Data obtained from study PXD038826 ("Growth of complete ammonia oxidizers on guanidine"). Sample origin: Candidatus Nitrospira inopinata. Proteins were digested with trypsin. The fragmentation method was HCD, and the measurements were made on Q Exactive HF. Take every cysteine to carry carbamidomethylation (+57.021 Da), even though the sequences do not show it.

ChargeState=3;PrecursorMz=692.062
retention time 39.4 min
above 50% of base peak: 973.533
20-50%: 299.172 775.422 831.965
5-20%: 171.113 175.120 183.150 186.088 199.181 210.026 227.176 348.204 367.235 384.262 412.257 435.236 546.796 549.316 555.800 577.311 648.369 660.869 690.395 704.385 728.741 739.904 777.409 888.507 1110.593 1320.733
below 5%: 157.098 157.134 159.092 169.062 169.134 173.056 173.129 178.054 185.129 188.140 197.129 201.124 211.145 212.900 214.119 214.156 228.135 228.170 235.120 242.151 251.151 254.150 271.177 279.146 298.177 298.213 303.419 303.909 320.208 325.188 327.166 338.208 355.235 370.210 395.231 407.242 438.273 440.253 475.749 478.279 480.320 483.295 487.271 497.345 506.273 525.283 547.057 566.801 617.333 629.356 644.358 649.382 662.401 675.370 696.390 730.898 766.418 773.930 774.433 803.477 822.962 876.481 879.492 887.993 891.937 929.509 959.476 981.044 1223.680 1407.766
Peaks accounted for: 175.120 (y1 +R), 648.369 (y6), 777.409 (y7 +E), 876.481 (y8 +V), 973.533 (y9 +P), 487.271 (y9²⁺), 1110.593 (y10 +H), 555.800 (y10²⁺), 1223.680 (y11 +L), 1320.733 (y12 +P), 660.869 (y12²⁺), 1407.766 (y13 +S), 704.385 (y13²⁺), 739.904 (y14²⁺ +A), 775.422 (y15²⁺ +A), 831.965 (y16²⁺ +L), 888.507 (y17²⁺ +L), 981.044 (y19²⁺ +GQ), 171.113 (b2 +IG), 299.172 (b3 +Q), 412.257 (b4 +L), 649.382 (b13²⁺), 546.796 (y10-H2O²⁺), 730.898 (y14-H2O²⁺), 766.418 (y15-H2O²⁺), 822.962 (y16-H2O²⁺), 395.231 (b4-NH3), 271.177 (a3), 384.262 (a4), 157.134 (int. LA-CO), 169.134 (int. PV-CO), 173.129 (int. TV-CO), 183.150 (int. PL-CO), 185.129 (int. LA), 186.088 (int. GQ), 197.129 (int. PV), 199.181 (int. LL-CO), 201.124 (int. TV), 211.145 (int. PL), 214.156 (int. QL-CO), 227.176 (int. LL), 235.120 (int. HP), 242.151 (int. QL), 251.151 (int. LH), 298.177 (int. SPL), 298.213 (int. LLA), 327.166 (int. AASP), 348.204 (int. PLH), 355.235 (int. QLL), 435.236 (int. SPLH)
Possible identities: {"IGQLLAASPLHPVETATTVR": "99%"}
Elemental formula: C92H156N26O28 | Theoretical neutral mass: 2073.1582 Da | Share of listed intensity explained: 74% | Protein match: YCII-related domain-containing protein (NITINOP_1533, A0A0S4KPZ8) | Location: 39-58 | Species: Candidatus Nitrospira | Precursor neutral mass: 2073.164 Da | Stretches of unproven order: T15-V19